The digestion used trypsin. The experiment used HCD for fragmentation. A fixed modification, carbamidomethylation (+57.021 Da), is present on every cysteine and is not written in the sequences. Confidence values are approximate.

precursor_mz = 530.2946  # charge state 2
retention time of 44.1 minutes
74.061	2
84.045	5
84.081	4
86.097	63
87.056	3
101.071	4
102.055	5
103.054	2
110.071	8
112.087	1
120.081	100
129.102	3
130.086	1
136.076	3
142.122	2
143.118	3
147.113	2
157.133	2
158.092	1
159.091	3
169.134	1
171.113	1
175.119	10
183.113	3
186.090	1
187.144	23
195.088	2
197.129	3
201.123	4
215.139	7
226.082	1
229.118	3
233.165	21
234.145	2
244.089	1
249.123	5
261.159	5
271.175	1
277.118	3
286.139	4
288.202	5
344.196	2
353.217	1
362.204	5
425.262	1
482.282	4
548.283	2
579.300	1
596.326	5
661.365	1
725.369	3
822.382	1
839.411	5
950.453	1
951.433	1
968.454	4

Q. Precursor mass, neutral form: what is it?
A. 1058.575 Da, i.e. (m/z − 1.00728) × 2.

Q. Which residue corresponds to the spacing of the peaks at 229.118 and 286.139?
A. The distance between the peaks is 57.021, which fits the residue mass of glycine (G), 57.021.

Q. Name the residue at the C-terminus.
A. It is lysine (K).

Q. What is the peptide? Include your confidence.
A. LDGLLWGASK
Estimated probability: 99%

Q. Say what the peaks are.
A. imm. K-NH3 84.08; imm. L/I 86.10; y1-H2O 129.10; y1-NH3 130.09; y1 147.11; imm. W 159.09; a2 201.12; b2 229.12; y2 234.15; b3 286.14; y4-H2O 344.20; y4 362.20; y5 548.28; y6 661.37
Probable co-eluting peptide: FLTLFENENGHIR, 3+, precursor 530.61. Ions: y1 175.12; b2 261.16; y2 288.20; y3 425.26; y4 482.28; y5 596.33; y6 725.37; y7 839.41; y8 968.45